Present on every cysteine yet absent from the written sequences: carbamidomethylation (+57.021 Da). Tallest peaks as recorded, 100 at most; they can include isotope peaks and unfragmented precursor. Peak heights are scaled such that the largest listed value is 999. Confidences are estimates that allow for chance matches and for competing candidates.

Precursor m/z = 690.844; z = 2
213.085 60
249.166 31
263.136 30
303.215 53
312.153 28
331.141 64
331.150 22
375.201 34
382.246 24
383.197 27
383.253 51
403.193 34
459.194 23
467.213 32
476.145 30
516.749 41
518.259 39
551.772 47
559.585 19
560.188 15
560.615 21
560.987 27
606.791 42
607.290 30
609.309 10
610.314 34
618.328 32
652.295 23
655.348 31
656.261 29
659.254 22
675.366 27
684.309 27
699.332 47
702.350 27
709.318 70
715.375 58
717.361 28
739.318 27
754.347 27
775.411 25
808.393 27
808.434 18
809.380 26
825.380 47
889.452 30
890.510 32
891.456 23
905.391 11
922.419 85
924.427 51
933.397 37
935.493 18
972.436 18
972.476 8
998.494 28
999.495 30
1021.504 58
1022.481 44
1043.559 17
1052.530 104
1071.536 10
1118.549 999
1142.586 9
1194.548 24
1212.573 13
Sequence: YVPVNVGDNFEK (near certain)
Modifications: none
Formula: C63H93N15O20
Share of listed intensity explained: 43%
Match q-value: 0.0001
Stretches of unproven order: D8-K12
Assignments:
- 652.295: y(5)
- 709.318: y(6)
- 808.393: y(7)
- 922.419: y(8)
- 1021.504: y(9)
- 1118.549: y(10)
- 609.309: y(11)(2+)
- 263.136: b(2)
- 905.391: y(8)-NH3
- 655.348: b(6)-NH3

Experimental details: Organism of origin: Flavobacterium johnsoniae. Conditions of this sample: medium: CYE medium. The digest was prepared with trypsin. What were the spectra measured on? timsTOF Pro.